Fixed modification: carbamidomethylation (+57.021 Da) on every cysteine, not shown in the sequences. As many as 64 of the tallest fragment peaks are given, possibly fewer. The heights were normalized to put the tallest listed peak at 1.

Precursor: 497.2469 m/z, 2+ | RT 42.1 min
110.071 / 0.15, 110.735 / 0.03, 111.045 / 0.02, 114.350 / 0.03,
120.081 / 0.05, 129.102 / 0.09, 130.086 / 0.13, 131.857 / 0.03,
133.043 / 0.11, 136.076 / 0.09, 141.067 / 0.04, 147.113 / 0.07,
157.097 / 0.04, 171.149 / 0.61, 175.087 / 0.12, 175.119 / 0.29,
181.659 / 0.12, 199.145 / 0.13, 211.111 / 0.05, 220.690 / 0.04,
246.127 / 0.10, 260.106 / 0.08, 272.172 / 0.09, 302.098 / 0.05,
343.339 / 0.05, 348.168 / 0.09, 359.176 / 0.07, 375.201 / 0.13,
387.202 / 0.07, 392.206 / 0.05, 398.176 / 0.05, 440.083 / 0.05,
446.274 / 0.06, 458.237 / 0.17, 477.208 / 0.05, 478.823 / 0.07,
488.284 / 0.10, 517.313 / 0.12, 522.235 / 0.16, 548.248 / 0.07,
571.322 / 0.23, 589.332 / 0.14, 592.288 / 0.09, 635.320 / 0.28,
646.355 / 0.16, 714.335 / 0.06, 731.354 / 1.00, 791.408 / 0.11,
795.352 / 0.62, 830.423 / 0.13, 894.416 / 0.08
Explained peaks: y1 +R 175.119, y3 +AE 375.201, y4 +M[+15.9949] 522.235, y5 +L 635.320, y6 +C 795.352, y6++ 398.176, y7 +V 894.416, b2 +VV 199.145, b3 +C 359.176, y4-CH4SO 458.237, y5-CH4SO 571.322, y6-CH4SO 731.354, y7-CH4SO 830.423, a2 171.149, imm. C(cam) 133.043
Best candidate: VVCLM[+15.9949]AER
ID confidence: 99%
Mods: oxidation on M5; Error: +0.9 ppm; Source protein: Phosphatidylinositol mannoside acyltransferase (patA, P9WMB5); Residues: 205-212; Taxon: Mycobacterium tuberculosis; Neutral mass: 992.479 Da; Stretches of unproven order: A6-E7

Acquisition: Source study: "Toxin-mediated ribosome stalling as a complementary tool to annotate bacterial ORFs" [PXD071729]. This one is from Mycobacterium tuberculosis H37Rv. The peptides result from digestion with trypsin. The instrument used was Orbitrap Eclipse.